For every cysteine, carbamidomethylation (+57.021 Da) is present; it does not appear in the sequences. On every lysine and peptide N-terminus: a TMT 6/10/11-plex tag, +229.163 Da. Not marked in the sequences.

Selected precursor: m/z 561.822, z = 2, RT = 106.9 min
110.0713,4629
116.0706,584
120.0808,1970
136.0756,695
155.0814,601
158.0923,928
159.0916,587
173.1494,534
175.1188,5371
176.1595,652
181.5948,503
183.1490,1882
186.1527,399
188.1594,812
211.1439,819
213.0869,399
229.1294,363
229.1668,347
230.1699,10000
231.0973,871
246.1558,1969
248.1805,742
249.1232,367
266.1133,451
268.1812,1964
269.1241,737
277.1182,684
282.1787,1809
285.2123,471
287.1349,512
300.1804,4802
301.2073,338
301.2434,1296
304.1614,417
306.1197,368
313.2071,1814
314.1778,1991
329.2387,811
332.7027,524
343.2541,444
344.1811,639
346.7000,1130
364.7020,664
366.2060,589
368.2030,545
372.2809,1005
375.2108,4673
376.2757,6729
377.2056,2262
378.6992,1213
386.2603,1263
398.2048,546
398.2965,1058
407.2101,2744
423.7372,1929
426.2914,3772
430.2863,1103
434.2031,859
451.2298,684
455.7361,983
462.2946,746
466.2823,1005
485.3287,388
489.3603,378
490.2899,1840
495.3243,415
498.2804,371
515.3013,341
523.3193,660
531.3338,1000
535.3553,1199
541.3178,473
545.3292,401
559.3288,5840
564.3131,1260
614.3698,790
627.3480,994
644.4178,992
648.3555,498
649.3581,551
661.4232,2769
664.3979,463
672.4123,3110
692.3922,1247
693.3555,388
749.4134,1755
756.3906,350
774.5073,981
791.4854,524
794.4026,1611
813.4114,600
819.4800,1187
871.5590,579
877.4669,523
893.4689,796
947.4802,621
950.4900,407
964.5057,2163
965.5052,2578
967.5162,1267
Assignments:
* 175.12 = y1 +R
* 304.16 = y2 +E
* 451.23 = y3 +F
* 564.31 = y4 +I
* 693.36 = y5 +E
* 794.40 = y6 +T
* 329.24 = b1 +V
* 430.29 = b2 +T
* 559.33 = b3 +E
* 672.41 = b4 +I
* 819.48 = b5 +F
* 158.09 = y1-NH3
* 287.13 = y2-NH3
* 434.20 = y3-NH3
* 541.32 = b3-H2O
* 301.24 = a1
* 531.33 = a3
* 644.42 = a4
* 791.49 = a5
* 344.18 = internal-TEI
* 120.08 = immonium F
* 230.17 = whole tag
Possible sequences:
* VTEIFER (firm)
Mods: only the fixed ones; Chemical formula: C48[13C]4H84N11[15N]O15; Monoisotopic mass: 1121.6284 Da; Share of listed intensity explained: 31%; Bonds covered: 6 of 6; Measured neutral mass: 1121.629 Da; Stretches of unproven order: none
Another precursor seems to contribute: M(ox)IHEGPLVWK (3+), giving y1 376.28, b2 490.29, b3 627.35, y3 661.42, b4 756.39, y4 774.51, b5 813.41, y5 871.56

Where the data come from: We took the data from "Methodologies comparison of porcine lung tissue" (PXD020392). Species of origin: Sus scrofa domesticus. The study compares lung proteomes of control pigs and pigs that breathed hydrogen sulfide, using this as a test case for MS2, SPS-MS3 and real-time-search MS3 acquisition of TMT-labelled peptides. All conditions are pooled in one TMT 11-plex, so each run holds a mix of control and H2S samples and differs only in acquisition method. Sample conditions: material: lung tissue; tmt mix: control and hydrogen sulfide inhalation lung samples; fraction: fraction 4. Proteolytic enzyme: trypsin. Which instrument and fragmentation? Orbitrap Fusion Lumos and HCD.